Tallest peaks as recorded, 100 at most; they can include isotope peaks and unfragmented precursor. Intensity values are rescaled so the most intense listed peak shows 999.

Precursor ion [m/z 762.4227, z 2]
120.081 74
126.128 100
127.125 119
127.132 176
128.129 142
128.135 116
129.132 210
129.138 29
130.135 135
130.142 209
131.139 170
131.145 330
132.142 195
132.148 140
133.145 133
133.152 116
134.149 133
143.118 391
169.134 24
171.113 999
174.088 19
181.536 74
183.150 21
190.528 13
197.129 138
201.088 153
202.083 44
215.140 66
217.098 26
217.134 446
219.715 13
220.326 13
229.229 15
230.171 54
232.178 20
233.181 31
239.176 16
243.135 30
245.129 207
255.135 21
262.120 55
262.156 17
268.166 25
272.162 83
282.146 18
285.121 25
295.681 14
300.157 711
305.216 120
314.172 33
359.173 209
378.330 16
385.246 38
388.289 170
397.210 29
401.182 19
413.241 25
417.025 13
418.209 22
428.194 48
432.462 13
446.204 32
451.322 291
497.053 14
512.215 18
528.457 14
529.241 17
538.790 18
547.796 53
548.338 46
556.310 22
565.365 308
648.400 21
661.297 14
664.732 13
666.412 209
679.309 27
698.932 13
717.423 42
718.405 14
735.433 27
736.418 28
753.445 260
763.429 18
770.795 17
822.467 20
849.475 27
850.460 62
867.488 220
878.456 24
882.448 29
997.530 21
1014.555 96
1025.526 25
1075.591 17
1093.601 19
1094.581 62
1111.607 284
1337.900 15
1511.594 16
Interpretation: VAEIPFNSTNK[TMTpro], near certain, 99%
Elemental formula: C62[13C]7H111N15[15N]2O21 | Mass error: -0.5 ppm | Explained intensity: 87%
Peak labels: {"171.113": "b2", "300.157": "b3", "217.134": "internal PF-CO", "143.118": "a2", "131.145": "tag reporter", "565.365": "y2", "451.322": "y1", "1111.607": "y7", "753.445": "y4", "867.488": "y5", "129.132": "tag reporter", "666.412": "y3", "130.142": "tag reporter", "359.173": "internal PFN", "245.129": "internal PF", "132.142": "tag reporter", "127.132": "tag reporter", "131.139": "tag reporter", "201.088": "internal AE", "128.129": "tag reporter", "132.148": "tag reporter", "130.135": "tag reporter", "133.145": "tag reporter", "134.149": "tag reporter", "305.216": "intact tag", "127.125": "tag reporter", "133.152": "tag reporter", "128.135": "tag reporter", "126.128": "tag reporter", "1014.555": "y6", "272.162": "a3", "120.081": "Imm-F", "215.140": "internal EI-CO", "850.460": "y5-NH3", "1094.581": "y7-NH3", "262.120": "internal FN", "547.796": "y7-NH3++", "548.338": "y2-NH3", "202.083": "internal NS", "385.246": "a4", "314.172": "internal AEI", "446.204": "internal PFNS", "243.135": "internal EI", "129.138": "tag reporter", "736.418": "y4-NH3", "849.475": "y5-H2O", "735.433": "y4-H2O", "413.241": "b4", "556.310": "y7++", "997.530": "y6-NH3", "648.400": "y3-H2O", "174.088": "internal NS-CO", "1093.601": "y7-H2O", "282.146": "b3-H2O", "661.297": "internal PFNSTN"}

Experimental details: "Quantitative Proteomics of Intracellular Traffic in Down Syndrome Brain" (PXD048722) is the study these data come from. Sample species: Mus musculus. Peptides were generated by digestion with trypsin. Spectrometer: Orbitrap Fusion.